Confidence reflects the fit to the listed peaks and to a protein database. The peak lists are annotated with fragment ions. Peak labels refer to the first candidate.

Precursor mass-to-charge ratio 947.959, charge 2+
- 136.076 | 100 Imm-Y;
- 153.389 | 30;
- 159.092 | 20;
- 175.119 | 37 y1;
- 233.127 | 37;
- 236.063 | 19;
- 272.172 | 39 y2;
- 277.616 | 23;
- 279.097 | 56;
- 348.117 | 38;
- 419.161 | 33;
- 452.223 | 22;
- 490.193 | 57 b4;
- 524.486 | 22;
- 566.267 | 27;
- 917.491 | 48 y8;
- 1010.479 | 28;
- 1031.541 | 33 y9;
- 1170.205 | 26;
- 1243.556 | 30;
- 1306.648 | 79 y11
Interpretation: DVQM(+15.99)VFQNPYASLNPR (probable, 90%)
Modifications: oxidation on M4
Organism: Pseudomonas aeruginosa

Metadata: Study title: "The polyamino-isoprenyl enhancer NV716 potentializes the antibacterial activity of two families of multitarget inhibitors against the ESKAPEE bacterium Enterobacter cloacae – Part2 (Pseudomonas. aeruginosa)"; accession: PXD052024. Origin (species): Pseudomonas aeruginosa BWHPSA046. Experimental condition: strain: PAO1; material: total cell lysate; extract: streptavidin enrichment of desthiobiotin-clicked proteins. The sample was digested using trypsin. The mass spectrometer used for acquisition was Q Exactive Plus. Multiply charged fragments may be listed at their singly charged m/z, since the data were charge-deconvoluted.